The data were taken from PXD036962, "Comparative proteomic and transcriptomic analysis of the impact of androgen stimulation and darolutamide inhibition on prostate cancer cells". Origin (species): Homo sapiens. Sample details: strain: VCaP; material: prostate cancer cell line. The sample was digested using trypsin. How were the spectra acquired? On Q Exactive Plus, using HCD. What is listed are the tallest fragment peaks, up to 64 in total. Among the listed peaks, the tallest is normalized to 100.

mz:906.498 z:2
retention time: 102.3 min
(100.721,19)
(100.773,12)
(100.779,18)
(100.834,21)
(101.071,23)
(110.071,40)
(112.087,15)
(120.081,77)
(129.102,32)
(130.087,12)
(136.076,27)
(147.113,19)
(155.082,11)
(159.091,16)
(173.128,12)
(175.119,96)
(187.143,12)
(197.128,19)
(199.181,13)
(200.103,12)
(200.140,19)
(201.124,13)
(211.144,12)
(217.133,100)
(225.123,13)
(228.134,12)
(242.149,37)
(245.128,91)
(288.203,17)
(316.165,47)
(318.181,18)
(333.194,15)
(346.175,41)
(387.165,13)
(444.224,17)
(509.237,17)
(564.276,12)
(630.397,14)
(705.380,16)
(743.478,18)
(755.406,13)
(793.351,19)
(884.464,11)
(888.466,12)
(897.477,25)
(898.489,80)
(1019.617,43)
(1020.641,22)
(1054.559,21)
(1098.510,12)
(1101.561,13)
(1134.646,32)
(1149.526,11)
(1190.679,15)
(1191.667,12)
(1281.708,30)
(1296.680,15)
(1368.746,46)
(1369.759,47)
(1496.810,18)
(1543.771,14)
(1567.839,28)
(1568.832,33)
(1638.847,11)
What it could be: {"PFAQSFDIYLTQILR": "90%"}
Modified residues: none; Molecular formula: C86H130N20O23; Backbone bonds with an ion: 10 of 14; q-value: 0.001; Protein match: Nipped-B-like protein (NIPBL, Q6KC79); Residues: 1765-1779; Protein's organism: Homo sapiens; Residues whose order the peaks leave open: P1-F2, I8-Y9, T11-I13
Fragment ions: 101.071 Imm-Q; 112.087 Imm-R-NH3; 120.081 Imm-F; 136.076 Imm-Y; 175.119 y(1); 200.103 int(AQ); 217.133 a(2); 242.149 int(QI); 245.128 b(2); 288.203 y(2); 316.165 b(3); 444.224 b(4); 630.397 y(5); 743.478 y(6); 793.351 b(7); 897.477 prec-H2O^2; 1019.617 y(8); 1134.646 y(9); 1281.708 y(10); 1368.746 y(11); 1369.759 y(11) isotope; 1496.810 y(12); 1567.839 y(13); 1568.832 y(13) isotope